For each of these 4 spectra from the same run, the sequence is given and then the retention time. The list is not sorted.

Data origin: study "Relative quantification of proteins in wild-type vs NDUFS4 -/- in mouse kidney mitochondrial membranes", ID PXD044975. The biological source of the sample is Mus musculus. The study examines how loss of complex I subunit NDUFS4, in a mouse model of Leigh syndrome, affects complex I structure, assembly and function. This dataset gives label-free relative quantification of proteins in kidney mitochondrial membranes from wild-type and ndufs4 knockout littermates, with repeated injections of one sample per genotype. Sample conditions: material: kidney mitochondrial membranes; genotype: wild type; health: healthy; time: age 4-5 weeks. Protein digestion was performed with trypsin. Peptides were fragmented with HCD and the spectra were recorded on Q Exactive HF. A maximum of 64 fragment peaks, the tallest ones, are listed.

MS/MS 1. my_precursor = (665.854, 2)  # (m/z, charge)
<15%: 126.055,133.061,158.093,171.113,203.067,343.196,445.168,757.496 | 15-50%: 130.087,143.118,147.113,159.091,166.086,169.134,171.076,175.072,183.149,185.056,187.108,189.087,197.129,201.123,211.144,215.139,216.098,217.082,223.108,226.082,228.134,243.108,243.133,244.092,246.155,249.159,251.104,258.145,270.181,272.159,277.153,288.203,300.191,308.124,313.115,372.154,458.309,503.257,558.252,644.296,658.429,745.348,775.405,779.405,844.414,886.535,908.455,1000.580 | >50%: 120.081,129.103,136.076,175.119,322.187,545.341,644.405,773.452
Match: DSQNLEVSGLLR
Chance of being right: 99%
Explained peaks:
158.093,y1-NH3
175.072,a2
175.119,y1
185.056,b2-H2O
203.067,b2
258.145,internal SGL
288.203,y2
313.115,b3-H2O
445.168,b4
458.309,y4
545.341,y5
558.252,b5
644.405,y6
773.452,y7
886.535,y8
1000.580,y9
Recorded at 41.4 min

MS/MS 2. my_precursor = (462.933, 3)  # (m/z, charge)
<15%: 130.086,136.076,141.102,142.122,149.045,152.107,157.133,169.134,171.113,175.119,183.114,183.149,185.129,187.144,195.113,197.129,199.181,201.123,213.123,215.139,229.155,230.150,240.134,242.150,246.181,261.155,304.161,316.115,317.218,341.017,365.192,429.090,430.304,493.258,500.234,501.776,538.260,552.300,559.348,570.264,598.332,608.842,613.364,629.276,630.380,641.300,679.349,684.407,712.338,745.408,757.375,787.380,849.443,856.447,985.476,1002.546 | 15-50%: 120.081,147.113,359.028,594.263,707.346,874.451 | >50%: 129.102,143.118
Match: GILTKEDAELAVK
Chance of being right: 99%
Explained peaks:
129.102,y1-H2O
130.086,y1-NH3
143.118,a2
147.113,y1
157.133,internal LA-CO
171.113,b2
185.129,internal LA
187.144,internal LT-CO
197.129,internal LT-H2O
215.139,internal LT
229.155,y2-NH3
230.150,internal TK
246.181,y2
316.115,internal EDA
317.218,y3
430.304,y4
493.258,y9-NH3^2
501.776,y9^2
552.300,y10^2
559.348,y5
608.842,y11^2
630.380,y6
745.408,y7
856.447,y8-H2O
874.451,y8
1002.546,y9
Recorded at 31.4 min

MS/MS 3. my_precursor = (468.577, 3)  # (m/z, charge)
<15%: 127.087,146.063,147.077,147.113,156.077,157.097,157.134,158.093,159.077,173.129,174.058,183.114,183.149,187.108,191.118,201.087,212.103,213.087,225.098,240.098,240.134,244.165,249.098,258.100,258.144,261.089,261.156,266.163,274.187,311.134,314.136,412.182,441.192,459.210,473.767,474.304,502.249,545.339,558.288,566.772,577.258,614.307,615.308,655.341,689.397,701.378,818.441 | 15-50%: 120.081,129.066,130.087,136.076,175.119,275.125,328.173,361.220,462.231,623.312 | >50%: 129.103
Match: EQAEKEGSALSVR
Chance of being right: 99%
Explained peaks:
158.093,y1-NH3
175.119,y1
240.098,b2-H2O
274.187,y2
311.134,b3-H2O
361.220,y3
473.767,y9^2
474.304,y4
545.339,y5
615.308,b12^2
689.397,y7
818.441,y8
Recorded at 14.9 min

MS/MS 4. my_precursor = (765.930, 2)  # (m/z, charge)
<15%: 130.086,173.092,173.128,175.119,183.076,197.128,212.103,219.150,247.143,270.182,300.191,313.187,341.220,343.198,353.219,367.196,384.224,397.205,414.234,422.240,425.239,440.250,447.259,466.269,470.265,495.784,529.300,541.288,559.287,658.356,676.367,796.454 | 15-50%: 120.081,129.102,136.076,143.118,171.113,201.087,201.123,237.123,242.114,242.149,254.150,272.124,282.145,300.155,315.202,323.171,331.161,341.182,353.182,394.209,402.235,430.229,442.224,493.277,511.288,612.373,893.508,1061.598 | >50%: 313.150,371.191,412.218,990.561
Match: EAVAVAPPPSPSLPAK
Chance of being right: 98%
Explained peaks:
129.102,y1-H2O
130.086,y1-NH3
173.092,a2
183.076,b2-H2O
201.087,b2
201.123,y2-NH3
242.149,internal AVA
270.182,internal VAV
272.124,internal SPS
282.145,b3-H2O
300.155,b3
315.202,y3
341.220,internal AVAV
343.198,a4
353.182,b4-H2O
371.191,b4
447.259,y9^2
466.269,internal PSLPA
470.265,b5
495.784,y10^2
612.373,y6
796.454,y8
893.508,y9
990.561,y10
1061.598,y11
Recorded at 34.1 min